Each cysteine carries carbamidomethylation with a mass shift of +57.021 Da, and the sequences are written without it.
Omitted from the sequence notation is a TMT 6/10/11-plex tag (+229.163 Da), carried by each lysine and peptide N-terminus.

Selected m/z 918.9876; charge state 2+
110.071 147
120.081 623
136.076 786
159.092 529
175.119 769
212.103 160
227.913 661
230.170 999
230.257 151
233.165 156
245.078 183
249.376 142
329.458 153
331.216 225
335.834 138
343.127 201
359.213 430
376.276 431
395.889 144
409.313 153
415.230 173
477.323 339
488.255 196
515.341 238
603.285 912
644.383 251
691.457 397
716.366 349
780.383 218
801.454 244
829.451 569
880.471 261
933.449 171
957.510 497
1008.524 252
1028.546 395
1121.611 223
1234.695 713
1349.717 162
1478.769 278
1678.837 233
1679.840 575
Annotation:
- 175.119: y1 +R
- 880.471: y7
- 1008.524: y8 +Q
- 1121.611: y9 +L
- 1234.695: y10 +L
- 1349.717: y11 +D
- 1478.769: y12 +E
- 359.213: b1 +E
- 488.255: b2 +E
- 603.285: b3 +D
- 716.366: b4 +L
- 829.451: b5 +L
- 957.510: b6 +Q
- 1028.546: b7 +A
- 331.216: a1
- 801.454: a5
- 245.078: int. ED
- 120.081: F immonium
- 159.092: W immonium
- 230.170: cleaved tag
Sequence: EEDLLQAWSTFIR [99%]
Calculated monoisotopic mass: 1835.9621 Da | Explained intensity: 59% | Bond coverage: 8 of 12 | Species: Homo sapiens | Neutral mass: 1835.961 Da

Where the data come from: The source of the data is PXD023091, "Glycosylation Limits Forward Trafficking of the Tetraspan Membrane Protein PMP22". The sample analysed here came from Homo sapiens. Recorded for this sample: strain: HEK293; material: cell lysate; treatment: anti-myc co-immunoprecipitation (PMP22 bait); extract: anti-myc immunoprecipitate; method: TMT 6-plex, MudPIT LC-MS/MS. The enzyme used for digestion was trypsin. Fragmentation by HCD.